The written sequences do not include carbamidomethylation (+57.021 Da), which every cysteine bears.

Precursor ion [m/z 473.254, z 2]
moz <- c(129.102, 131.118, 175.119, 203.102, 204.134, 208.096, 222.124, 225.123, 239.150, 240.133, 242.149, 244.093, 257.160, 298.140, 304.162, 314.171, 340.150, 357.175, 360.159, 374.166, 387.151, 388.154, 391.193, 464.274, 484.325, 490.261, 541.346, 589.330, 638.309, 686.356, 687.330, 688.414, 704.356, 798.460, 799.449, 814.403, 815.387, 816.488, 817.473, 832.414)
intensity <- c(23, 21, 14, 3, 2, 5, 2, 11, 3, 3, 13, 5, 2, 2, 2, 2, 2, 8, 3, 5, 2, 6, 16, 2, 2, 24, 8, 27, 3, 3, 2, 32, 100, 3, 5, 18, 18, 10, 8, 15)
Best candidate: LQDVVSER (confidence 0.99)
Formula: C39H68N12O15; Cleavages seen: 7 of 7; Precursor neutral mass: 944.493 Da; Residues the ladder does not order: none
Matched peaks:
| m/z | ion |
|---|---|
| 704.36 | y6 |
| 589.33 | y5 |
| 490.26 | y4 |
| 815.39 | y7-NH3 |
| 814.40 | y7-H2O |
| 391.19 | y3 |
| 832.41 | y7 |
| 175.12 | y1 |
| 242.15 | b2 |
| 225.12 | b2-NH3 |
| 357.18 | b3 |
| 374.17 | y3-NH3 |
| 244.09 | int QD |
| 340.15 | b3-NH3 |
| 687.33 | y6-NH3 |
| 304.16 | y2 |
| 314.17 | int DVV |

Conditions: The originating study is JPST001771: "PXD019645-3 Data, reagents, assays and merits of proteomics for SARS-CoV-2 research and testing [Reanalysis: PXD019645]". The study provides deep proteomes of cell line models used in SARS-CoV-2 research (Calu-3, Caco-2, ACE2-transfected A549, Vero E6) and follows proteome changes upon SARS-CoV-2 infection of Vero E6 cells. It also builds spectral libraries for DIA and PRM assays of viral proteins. Sample conditions: material: cells. Proteins were cut into peptides with trypsin. The mass spectrometer used for acquisition was Orbitrap Fusion Lumos.